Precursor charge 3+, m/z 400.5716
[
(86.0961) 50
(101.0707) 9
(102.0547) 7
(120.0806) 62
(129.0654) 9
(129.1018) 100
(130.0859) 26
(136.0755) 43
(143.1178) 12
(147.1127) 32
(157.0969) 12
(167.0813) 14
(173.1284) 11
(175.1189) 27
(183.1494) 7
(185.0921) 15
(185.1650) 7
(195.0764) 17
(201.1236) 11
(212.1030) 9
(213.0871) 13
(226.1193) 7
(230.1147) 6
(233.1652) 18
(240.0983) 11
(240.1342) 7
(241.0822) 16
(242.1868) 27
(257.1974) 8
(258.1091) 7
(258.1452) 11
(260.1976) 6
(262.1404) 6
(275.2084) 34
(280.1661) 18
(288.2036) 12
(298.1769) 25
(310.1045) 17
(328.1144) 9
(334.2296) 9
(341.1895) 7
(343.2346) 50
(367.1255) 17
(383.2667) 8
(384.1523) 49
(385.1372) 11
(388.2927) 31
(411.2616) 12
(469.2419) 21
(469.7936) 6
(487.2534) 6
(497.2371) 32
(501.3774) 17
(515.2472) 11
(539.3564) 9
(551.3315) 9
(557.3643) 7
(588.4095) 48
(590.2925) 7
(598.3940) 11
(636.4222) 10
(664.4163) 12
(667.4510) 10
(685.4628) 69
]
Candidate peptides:
* QESGLPSILKK (confidence 99%)
Mods: none; Elemental formula: C53H94N14O17; Precursor error: +0.7 ppm; Explained intensity: 68%; Cleavages seen: 7 of 10; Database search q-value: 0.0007; Species: Pisum sativum; Neutral mass: 1198.693 Da; Order not shown by the fragments: Q1-E2, S3-L5
Identified fragments: {"147.1127": "y1+", "275.2084": "y2+", "388.2927": "y3+", "501.3774": "y4+", "588.4095": "y5+", "685.4628": "y6+", "343.2346": "y6++", "258.1091": "b2+", "515.2472": "b5+", "129.1018": "y1-H2O+", "130.0859": "y1-NH3+", "257.1974": "y2-H2O+", "667.4510": "y6-H2O+", "334.2296": "y6-H2O++", "240.0983": "b2-H2O+", "241.0822": "b2-NH3+", "328.1144": "b3-NH3+", "384.1523": "b4-H2O+", "385.1372": "b4-NH3+", "497.2371": "b5-H2O+", "101.0707": "a1+", "230.1147": "a2+", "487.2534": "a5+", "157.0969": "internal PS-CO", "167.0813": "internal PS-H2O", "173.1284": "internal SI-CO", "185.0921": "internal PS", "201.1236": "internal SI", "240.1342": "internal SGL-H2O", "242.1868": "internal LK", "258.1452": "internal SGL", "280.1661": "internal LPS-H2O", "298.1769": "internal LPS", "411.2616": "internal LPSI", "539.3564": "internal PSILK", "86.0961": "immonium L/I", "102.0547": "immonium E"}

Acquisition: The sample originates from Lathyrus oleraceus. Sample details: material: chloroplast membrane fraction; extract: sucrose gradient membrane fraction, in-gel tryptic digest. Proteolytic enzyme: trypsin. Source instrument: Orbitrap Eclipse.